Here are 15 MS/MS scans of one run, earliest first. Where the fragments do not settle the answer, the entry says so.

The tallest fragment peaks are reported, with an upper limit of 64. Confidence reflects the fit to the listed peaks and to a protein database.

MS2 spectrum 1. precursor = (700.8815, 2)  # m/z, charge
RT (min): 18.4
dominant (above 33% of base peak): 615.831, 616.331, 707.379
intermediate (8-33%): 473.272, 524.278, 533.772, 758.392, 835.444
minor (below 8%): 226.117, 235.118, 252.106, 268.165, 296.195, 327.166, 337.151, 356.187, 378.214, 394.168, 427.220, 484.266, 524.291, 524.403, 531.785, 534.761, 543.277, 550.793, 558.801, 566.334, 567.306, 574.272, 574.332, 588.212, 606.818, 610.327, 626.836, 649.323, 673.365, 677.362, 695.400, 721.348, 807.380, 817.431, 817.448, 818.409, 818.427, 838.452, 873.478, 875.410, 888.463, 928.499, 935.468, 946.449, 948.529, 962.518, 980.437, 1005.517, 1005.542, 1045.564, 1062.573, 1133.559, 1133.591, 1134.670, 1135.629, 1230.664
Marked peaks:
ion	m/z
y4	473.272
y5	610.327
y6	707.379
y7	835.444
y8	948.529
y9	1005.542
y10	1062.573
y10²⁺	531.785
y11	1133.591
y11²⁺	567.306
y12	1230.664
y12²⁺	615.831
b3	268.165
b7	566.334
b10	928.499
y7-H2O	817.431
y7-NH3	818.409
y11-NH3²⁺	558.801
y12-H2O²⁺	606.818
b5-H2O	378.214
b8-NH3	677.362
int(QP)	226.117
int(PH)	235.118
int(PQT)	327.166
int(PAGGIQ)	524.278
y12²⁺+i	616.331
Assignment: GLPAGGIQPHPQTK
Conf.: confident
Modifications: none | Share of listed intensity explained: 70%

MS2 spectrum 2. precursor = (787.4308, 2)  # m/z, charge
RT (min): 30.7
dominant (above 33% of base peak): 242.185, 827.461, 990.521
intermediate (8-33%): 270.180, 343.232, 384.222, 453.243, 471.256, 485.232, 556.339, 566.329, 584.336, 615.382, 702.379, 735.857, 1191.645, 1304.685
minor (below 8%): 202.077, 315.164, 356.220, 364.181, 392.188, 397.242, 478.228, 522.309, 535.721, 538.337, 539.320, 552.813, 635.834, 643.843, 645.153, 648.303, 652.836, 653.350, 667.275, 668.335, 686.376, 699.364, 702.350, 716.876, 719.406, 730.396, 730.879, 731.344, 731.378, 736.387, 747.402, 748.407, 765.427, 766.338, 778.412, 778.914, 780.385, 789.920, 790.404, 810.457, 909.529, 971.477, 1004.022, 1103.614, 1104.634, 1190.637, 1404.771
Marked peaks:
ion	m/z
y3	343.232
y6	615.382
y7	730.396
y8	827.461
y9	990.521
y10	1103.614
y11	1190.637
y12	1304.685
y12²⁺	652.836
y13²⁺	702.379
b2	270.180
b3	384.222
b4	471.256
b5	584.336
b6	747.402
y12-H2O²⁺	643.843
b4-H2O	453.243
b5-H2O	566.329
a2	242.185
a6	719.406
prec-NH3²⁺	778.914
int(NSL)	315.164
int(NSLY)	478.228
int(PDGSK)	485.232
Assignment: [+57.0215]-LVNSLYPDGSKPVK
Conf.: likely

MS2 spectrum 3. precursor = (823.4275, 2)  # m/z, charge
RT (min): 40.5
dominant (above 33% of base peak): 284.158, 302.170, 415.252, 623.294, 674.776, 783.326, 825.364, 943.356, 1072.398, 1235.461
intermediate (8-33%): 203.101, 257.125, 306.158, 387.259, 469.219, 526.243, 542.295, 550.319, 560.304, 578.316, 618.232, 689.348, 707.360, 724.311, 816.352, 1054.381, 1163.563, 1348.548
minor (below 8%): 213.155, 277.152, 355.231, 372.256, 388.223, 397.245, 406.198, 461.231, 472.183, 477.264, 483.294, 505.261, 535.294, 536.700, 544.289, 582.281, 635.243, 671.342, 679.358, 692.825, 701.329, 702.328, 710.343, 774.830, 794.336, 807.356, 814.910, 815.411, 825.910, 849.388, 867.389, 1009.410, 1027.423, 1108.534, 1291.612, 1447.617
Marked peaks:
ion	m/z
y3	388.223
y4	535.294
y10	1163.563
y10²⁺	582.281
y11	1291.612
y12²⁺	710.343
b3	355.231
b4	483.294
y12-H2O²⁺	701.329
prec-NH3²⁺	814.910
prec-NH3²⁺+i	815.411
Assignment: LIQQPQNASMFVNR
Conf.: unlikely

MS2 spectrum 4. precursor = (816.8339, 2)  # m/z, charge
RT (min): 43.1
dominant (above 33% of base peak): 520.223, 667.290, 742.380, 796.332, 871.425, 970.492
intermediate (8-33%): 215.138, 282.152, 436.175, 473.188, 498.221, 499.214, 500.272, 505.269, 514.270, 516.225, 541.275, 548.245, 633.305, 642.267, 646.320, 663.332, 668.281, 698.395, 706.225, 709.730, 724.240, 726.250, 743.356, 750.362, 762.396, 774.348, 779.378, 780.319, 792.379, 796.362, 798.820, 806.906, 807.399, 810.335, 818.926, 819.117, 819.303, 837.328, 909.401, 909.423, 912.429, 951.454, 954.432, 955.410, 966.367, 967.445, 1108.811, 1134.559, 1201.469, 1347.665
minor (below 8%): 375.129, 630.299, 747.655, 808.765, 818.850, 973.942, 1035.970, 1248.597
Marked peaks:
ion	m/z
y4	520.223
y5	667.290
y6	796.332
y7	909.423
b5	516.225
b7	724.240
b8	837.328
b9	966.367
b5-H2O	498.221
b7-H2O	706.225
a2	215.138
Assignment: ELGSEC[+47.9847]GIEFDEEK
Conf.: unlikely

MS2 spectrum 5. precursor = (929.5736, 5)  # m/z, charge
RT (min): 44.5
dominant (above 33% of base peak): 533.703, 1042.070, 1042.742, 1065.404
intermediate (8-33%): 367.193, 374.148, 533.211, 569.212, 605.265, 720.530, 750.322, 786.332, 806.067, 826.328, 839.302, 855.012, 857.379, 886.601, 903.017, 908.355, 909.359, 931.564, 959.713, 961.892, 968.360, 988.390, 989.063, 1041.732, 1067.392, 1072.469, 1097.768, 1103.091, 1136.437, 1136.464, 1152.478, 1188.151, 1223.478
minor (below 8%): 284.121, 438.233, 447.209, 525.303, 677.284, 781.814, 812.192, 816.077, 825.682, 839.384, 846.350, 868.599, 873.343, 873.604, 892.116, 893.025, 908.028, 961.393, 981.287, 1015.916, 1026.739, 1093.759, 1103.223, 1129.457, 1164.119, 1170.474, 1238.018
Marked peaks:
ion	m/z
y7	839.302
y8	968.360
y9	1065.404
y9²⁺	533.211
y10	1136.437
y11	1223.478
y18²⁺	961.393
b16²⁺	1015.916
b17²⁺	1072.469
b18²⁺	1152.478
b21³⁺	855.012
b22³⁺	908.355
b24³⁺	959.713
b26³⁺	1042.070
int(PEG)	284.121
y18²⁺+i	961.892
Assignment: RPDFC[+57.0215]PFQ[+0.9840]C[+57.0215]PAHSHYELC[+57.0215]GDSC[+57.0215]PGSC[+57.0215]PSLSAPEGC[+57.0215]ESAC[+57.0215]R
Conf.: unlikely
Could also be: R[+0.9840]PDFC[+57.0215]PFQC[+57.0215]PAHSHYELC[+57.0215]GDSC[+57.0215]PGSC[+57.0215]PSLSAPEGC[+57.0215]ESAC[+57.0215]R - unlikely

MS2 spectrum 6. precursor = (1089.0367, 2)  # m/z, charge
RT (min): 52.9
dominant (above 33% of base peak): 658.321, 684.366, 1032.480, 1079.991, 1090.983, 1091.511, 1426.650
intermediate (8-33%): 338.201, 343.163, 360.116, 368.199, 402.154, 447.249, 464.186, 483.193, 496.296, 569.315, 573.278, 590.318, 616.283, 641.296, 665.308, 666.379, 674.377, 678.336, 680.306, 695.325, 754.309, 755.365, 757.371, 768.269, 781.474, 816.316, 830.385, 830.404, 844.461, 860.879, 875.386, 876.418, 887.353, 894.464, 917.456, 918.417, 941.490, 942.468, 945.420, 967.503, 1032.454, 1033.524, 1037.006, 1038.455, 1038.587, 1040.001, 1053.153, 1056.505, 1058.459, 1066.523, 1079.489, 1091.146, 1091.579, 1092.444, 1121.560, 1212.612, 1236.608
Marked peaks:
ion	m/z
y8	941.490
y9	1056.505
y19²⁺	1032.480
b6	684.366
b9	967.503
b11	1121.560
b12	1236.608
y17-H2O²⁺	918.417
Assignment: LPLC[+57.0215]SLPGEPGN[+0.9840]GPDQQLQR
Conf.: unlikely

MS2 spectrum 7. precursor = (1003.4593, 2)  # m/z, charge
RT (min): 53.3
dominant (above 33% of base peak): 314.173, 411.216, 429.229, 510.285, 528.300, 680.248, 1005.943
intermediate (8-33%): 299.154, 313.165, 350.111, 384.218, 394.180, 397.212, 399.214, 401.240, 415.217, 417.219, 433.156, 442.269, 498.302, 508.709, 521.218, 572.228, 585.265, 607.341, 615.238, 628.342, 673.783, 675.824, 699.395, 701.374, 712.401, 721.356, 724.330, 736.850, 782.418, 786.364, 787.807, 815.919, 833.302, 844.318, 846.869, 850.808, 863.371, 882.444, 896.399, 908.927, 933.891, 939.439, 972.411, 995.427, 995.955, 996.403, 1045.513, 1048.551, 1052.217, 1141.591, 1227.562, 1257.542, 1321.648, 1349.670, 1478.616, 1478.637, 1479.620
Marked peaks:
ion	m/z
y3	350.111
y6	680.248
y14	1478.616
y16²⁺	846.869
y17²⁺	896.399
b3	314.173
b4	415.217
b5	528.300
b7	712.401
b17²⁺	908.927
b4-H2O	397.212
b5-H2O	510.285
b6-H2O	607.341
y14+i	1479.620
Assignment: VDVTLPSSYHGAVC[+57.0215]GLC[+57.0215]GN
Conf.: likely

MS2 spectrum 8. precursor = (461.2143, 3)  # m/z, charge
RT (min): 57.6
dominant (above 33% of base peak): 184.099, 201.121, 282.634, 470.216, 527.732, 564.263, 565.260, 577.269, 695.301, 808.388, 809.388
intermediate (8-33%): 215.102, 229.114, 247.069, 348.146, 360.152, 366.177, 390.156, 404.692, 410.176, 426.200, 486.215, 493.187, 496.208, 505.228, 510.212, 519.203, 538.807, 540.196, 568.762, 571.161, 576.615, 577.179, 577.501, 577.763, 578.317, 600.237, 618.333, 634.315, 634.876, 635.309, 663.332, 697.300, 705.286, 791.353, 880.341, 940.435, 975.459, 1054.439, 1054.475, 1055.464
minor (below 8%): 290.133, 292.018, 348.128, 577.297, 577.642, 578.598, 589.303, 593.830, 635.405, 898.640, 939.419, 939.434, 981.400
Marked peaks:
ion	m/z
y8	939.434
y9	1054.475
b2	229.114
a2	201.121
Assignment: DLVDDIFTVTED
Conf.: unlikely

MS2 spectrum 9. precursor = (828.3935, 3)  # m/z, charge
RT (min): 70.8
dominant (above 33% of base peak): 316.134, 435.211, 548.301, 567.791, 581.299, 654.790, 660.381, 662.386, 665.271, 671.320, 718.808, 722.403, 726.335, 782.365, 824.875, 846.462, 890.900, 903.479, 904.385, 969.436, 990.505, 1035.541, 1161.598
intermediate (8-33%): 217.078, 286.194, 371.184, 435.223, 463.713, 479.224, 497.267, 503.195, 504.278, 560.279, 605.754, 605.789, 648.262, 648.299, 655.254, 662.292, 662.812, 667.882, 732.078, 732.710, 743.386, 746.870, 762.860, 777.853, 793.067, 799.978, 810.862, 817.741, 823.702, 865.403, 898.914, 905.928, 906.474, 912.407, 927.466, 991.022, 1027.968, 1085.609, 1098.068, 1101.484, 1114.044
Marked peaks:
ion	m/z
y5	660.381
y6	846.462
y7	903.479
b3	371.184
b11²⁺	605.754
b12²⁺	662.292
b13²⁺	726.335
b16²⁺	912.407
b15-NH3²⁺	810.862
Assignment: EQLAEHLGDC[+57.0215]GLQEGWLLVC[+57.0215]R
Conf.: possible

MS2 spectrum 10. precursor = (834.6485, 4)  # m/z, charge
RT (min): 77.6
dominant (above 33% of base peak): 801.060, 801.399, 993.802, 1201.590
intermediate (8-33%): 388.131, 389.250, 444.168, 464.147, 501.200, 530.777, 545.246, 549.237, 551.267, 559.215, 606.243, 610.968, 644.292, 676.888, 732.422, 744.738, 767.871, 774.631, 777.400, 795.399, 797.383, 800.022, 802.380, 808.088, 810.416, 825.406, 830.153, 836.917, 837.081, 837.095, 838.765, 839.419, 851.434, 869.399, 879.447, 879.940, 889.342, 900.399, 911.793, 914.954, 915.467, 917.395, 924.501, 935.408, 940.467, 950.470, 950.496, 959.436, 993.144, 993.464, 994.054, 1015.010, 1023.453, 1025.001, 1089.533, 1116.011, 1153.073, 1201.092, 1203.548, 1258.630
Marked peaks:
ion	m/z
y6	810.416
y8²⁺	530.777
y12²⁺	777.400
y14²⁺	879.447
y15²⁺	914.954
y16²⁺	950.470
y17²⁺	1015.010
y21²⁺	1201.092
y21³⁺	801.060
y22³⁺	838.765
y26³⁺	993.144
b6	606.243
b9	935.408
b9-H2O	917.395
prec-H2O⁴⁺	830.153
int(C[+57.0215]SSE)	464.147
y21³⁺+i	801.399
Assignment: SGTIC[+57.0215]SSELPGAFEAAGFHLNEHLYN[+0.9840]MIIR
Conf.: likely

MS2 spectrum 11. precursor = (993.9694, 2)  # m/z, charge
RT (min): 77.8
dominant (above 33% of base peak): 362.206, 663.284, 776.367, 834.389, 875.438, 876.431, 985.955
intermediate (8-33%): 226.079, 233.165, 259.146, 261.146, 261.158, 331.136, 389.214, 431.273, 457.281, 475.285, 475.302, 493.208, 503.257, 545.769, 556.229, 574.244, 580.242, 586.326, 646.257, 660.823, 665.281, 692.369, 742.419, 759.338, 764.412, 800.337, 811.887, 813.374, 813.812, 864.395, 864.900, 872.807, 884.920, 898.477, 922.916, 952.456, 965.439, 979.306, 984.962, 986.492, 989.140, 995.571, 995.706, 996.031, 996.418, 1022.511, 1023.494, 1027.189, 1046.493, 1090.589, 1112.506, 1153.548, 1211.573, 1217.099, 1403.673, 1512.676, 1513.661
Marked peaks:
ion	m/z
y3	389.214
y4	503.257
y5	663.284
y6	776.367
y7	875.438
y8	1022.511
y9	1153.548
y12	1512.676
y13²⁺	813.374
b2	261.158
b3	362.206
b4	475.285
b7	834.389
b8	965.439
b9	1112.506
b10	1211.573
y5-NH3	646.257
y6-NH3	759.338
b4-H2O	457.281
b5-H2O	586.326
a2	233.165
prec-H2O²⁺	984.962
int(DMFV)	493.208
Assignment: FITLEDDMFVLC[+57.0215]NQNK
Conf.: confident
Modifications: carbamidomethylation on C12 | Share of listed intensity explained: 53%

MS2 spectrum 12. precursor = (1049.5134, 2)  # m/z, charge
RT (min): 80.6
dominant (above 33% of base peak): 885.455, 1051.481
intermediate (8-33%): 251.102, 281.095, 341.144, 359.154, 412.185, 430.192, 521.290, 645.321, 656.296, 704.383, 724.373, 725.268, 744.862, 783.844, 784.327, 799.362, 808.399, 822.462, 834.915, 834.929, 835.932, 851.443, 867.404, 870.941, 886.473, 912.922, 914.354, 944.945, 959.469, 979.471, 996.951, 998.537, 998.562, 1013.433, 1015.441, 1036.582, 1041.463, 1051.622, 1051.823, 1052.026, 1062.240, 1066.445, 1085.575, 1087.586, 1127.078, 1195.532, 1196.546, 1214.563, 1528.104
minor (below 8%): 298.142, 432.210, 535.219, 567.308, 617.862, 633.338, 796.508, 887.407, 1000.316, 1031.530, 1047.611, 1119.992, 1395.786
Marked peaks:
ion	m/z
y7	885.455
y8	998.537
y9	1085.575
y14²⁺	834.915
b4	359.154
b5	430.192
b7	656.296
b10	1013.433
b4-H2O	341.144
b5-H2O	412.185
b12-H2O	1195.532
int(PWVHLA)	704.383
Assignment: AASEAPEEEVSLPWVHLAY
Conf.: probable
Modifications: none | Share of listed intensity explained: 28%

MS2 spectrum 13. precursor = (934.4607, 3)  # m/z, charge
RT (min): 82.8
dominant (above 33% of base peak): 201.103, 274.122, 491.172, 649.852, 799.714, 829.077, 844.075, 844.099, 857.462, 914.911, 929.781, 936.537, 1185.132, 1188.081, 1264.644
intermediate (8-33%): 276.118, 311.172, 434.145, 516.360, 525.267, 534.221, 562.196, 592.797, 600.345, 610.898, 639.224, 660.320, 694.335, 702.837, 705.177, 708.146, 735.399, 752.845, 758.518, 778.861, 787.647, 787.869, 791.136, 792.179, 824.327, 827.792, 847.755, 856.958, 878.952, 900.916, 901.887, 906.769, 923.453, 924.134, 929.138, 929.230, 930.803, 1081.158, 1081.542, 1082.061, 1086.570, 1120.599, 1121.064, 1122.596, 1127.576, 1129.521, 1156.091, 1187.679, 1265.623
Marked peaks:
ion	m/z
y11²⁺	649.852
y15²⁺	856.958
y20²⁺	1120.599
y21²⁺	1156.091
y23²⁺	1264.644
b2	274.122
b3	434.145
b4	491.172
y15²⁺+i	857.462
Assignment: C[+57.0215]LC[+57.0215]GADADLIMLGLATHEPNFTIIR
Conf.: unlikely

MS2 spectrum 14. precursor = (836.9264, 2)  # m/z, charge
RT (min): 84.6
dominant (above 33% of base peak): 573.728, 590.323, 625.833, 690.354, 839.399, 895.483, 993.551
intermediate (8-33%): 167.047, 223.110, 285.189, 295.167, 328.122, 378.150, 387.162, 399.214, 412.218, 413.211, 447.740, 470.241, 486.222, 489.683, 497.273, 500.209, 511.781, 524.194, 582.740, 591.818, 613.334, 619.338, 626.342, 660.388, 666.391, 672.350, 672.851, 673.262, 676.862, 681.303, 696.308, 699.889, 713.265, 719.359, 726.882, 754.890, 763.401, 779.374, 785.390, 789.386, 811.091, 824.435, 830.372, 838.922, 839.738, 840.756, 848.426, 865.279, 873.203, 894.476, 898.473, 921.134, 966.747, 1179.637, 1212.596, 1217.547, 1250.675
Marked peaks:
ion	m/z
y2	223.110
y7	779.374
b7	660.388
b9	894.476
b9²⁺	447.740
b10	993.551
b10²⁺	497.273
b11	1179.637
b11²⁺	590.323
b12	1250.675
b12²⁺	625.833
b13²⁺	690.354
Assignment: GHAAPILYAVWAEAGF
Conf.: possible

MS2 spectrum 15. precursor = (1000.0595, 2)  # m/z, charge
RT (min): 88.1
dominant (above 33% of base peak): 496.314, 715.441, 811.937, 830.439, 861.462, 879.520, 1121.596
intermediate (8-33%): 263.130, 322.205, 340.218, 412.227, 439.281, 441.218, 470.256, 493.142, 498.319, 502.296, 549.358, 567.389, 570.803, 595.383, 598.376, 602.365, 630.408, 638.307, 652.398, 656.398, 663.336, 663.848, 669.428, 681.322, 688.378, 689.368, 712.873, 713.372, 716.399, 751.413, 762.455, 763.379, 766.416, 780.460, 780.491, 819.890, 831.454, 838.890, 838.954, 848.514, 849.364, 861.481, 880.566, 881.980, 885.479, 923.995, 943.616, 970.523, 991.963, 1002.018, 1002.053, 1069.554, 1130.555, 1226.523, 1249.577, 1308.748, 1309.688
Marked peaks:
ion	m/z
y6	630.408
y8	861.481
y17²⁺	830.439
b3	340.218
b4	439.281
b5	496.314
b6	595.383
b7	652.398
b8	780.460
b9	879.520
b3-H2O	322.205
b8-H2O	762.455
b12-NH3	1121.596
Assignment: [+26.0157]-ITVVGVGQVGMAC[+57.0215]AISILGK
Conf.: unlikely

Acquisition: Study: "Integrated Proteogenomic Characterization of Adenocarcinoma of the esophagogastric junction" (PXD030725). Organism(s): Homo sapiens. The sample: material: esophagogastric junction tissue. Proteins were proteolysed with trypsin. The measurements were made on autoflex.